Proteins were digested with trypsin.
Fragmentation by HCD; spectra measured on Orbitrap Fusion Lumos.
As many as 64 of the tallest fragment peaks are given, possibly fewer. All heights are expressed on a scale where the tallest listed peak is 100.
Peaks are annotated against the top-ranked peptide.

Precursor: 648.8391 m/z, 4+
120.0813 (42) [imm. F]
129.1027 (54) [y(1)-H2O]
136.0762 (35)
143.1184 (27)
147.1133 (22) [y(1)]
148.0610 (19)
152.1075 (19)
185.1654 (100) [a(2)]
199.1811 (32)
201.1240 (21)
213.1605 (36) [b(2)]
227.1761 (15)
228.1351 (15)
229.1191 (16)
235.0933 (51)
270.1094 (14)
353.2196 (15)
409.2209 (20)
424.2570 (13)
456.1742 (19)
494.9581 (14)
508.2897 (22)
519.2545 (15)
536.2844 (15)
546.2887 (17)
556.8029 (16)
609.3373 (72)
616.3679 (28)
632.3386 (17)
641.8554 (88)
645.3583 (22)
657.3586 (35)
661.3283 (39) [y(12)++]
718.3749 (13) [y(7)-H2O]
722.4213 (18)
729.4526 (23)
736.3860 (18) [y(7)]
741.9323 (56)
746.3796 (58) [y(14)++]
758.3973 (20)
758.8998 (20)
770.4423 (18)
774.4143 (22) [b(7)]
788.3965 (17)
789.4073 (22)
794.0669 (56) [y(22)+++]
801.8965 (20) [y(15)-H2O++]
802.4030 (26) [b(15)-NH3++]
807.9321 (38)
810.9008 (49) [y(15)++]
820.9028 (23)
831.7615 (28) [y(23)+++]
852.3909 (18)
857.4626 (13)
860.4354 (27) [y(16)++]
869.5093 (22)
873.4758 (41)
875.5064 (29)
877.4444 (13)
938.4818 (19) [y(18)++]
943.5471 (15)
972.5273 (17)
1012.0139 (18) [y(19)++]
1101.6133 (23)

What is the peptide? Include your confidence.
VLNDKFGVVEGLM[Oxidation]TTVHSTTATQK, 99%
Probable second peptide in the scan: KQFDEFGPGDTITVAYR (3+), giving y(3) 409.22 | y(4) 508.29 | b(4) 519.25 | y(5) 609.34 | y(6) 722.42 | b(7) 852.39